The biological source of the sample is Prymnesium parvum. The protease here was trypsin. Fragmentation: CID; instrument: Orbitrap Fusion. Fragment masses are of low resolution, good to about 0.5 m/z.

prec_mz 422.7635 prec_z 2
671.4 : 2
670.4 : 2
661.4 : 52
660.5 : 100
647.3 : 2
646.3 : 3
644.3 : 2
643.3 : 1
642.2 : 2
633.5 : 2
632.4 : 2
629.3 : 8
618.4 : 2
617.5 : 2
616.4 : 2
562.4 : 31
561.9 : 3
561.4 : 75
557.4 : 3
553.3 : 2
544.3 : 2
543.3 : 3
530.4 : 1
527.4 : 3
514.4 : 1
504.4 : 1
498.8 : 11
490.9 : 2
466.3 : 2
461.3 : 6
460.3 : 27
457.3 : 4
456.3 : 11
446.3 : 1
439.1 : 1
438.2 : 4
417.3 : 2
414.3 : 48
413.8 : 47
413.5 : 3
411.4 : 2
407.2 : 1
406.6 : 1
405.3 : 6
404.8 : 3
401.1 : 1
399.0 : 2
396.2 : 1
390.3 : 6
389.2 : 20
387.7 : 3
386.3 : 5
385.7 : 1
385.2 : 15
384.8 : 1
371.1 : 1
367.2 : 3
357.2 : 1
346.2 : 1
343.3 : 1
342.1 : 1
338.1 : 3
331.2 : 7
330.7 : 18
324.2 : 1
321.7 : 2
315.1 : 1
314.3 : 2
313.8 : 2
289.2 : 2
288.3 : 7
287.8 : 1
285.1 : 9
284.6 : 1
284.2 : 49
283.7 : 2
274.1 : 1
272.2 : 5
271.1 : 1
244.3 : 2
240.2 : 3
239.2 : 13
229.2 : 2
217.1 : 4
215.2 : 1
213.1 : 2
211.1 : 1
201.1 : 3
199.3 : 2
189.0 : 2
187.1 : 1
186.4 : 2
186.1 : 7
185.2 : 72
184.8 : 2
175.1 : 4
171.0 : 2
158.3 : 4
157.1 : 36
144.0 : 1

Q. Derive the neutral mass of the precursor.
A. A neutral mass of 843.512 Da follows from (m/z − 1.00728) × 2.

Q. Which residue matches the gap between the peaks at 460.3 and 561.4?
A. The gap equals 101.1 and corresponds to threonine (T), which has a residue mass of 101.0.

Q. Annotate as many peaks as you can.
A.
175.1 y1
288.3 y2
389.2 y3
460.3 y4
561.4 y5
660.5 y6
330.7 y6^2
185.2 b2
284.2 b3
385.2 b4
456.3 b5
557.4 b6
670.4 b7
543.3 y5-H2O
367.2 b4-H2O
157.1 a2 or y1-H2O
413.8 parent-H2O^2
390.3 y3 isotope
457.3 b5 isotope
461.3 y4 isotope
661.4 y6 isotope

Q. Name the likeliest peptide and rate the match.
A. ALVTATLR
Confidence in the match: almost certain, 99%
Could also be: none in contention

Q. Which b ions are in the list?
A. b2, b3, b4, b5, b6 and b7.

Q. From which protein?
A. Ferredoxin--nitrite reductase, chloroplastic (AB1Y20_004709, A0AB34IXA9), residues 330 to 337.